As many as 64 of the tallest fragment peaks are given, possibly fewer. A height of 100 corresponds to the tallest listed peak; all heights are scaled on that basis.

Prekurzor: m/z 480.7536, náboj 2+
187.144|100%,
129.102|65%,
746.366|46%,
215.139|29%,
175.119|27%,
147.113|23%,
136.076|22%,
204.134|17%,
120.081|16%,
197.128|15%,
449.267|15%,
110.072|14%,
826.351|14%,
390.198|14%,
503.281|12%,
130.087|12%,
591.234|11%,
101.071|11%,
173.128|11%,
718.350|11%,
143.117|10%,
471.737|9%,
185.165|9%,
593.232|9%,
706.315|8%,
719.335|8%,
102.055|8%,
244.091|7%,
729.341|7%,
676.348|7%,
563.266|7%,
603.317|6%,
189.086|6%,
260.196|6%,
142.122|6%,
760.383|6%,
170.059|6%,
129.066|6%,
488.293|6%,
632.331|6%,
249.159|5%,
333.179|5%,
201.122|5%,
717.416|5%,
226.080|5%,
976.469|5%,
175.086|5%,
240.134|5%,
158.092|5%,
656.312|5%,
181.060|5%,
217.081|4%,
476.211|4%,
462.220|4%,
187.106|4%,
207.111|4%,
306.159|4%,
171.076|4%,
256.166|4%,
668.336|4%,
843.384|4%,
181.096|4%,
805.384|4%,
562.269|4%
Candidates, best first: {"TINELGE[Carbamidomethyl]K": 0.75}
Neutral mass: 959.493 Da
Fragment assignments: 187.144 = a2 | 129.102 = y1-18 | 746.366 = y6 | 215.139 = b2 | 147.113 = y1 | 197.128 = b2-18 | 390.198 = y3 | 503.281 = y4 | 130.087 = y1-17 | 102.055 = immonium E | 729.341 = y6-17 | 333.179 = y2

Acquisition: The sample originates from Mus musculus. Sample details: genotype: wild type; material: bladder; extract: integral membrane fraction (carbonate-extracted); time: adult. The protein sample was treated with trypsin for digestion.